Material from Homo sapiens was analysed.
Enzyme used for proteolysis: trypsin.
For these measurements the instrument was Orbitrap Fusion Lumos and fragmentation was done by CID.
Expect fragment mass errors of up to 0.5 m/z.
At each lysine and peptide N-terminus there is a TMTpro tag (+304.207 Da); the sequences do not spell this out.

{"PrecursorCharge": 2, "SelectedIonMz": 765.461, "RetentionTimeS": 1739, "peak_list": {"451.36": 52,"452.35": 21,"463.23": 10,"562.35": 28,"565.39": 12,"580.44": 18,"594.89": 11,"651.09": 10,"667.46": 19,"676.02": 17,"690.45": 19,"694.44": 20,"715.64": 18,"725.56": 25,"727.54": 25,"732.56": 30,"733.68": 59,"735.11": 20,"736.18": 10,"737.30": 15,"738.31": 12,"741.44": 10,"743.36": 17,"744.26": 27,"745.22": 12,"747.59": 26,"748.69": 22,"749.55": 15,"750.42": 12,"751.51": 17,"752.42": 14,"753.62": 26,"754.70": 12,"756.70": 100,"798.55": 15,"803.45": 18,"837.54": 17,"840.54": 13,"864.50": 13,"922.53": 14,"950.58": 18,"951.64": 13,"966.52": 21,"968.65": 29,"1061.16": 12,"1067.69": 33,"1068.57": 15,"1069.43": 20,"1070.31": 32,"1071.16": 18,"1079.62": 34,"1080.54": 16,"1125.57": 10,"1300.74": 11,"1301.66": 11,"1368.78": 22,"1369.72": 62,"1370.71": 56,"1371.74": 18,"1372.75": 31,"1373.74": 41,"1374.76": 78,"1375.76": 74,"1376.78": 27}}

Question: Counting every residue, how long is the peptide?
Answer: It has 8 residues.

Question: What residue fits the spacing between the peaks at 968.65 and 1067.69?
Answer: The distance between the peaks is 99.04, which fits the residue mass of valine (V), 99.07.

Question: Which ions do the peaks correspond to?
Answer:
ion	m/z
y1	451.36
y2	580.44
y3	727.54
y4	840.54
y5	968.65
y6	1067.69
b2	463.23
b3	562.35
b4	690.45
b5	803.45
b6	950.58
b7	1079.62
prec-H2O^2+	756.70
y1 isotope	452.35
b6 isotope	951.64
y6 isotope	1068.57
b7 isotope	1080.54

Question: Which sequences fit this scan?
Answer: SAVQLFEK (prob. 99%)

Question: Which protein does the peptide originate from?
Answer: Choline/ethanolaminephosphotransferase 1 (CEPT1, Q9Y6K0), residues 307 to 314.

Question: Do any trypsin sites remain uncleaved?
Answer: Zero missed sites.

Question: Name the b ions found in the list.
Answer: b2, b3, b4, b5, b6 and b7.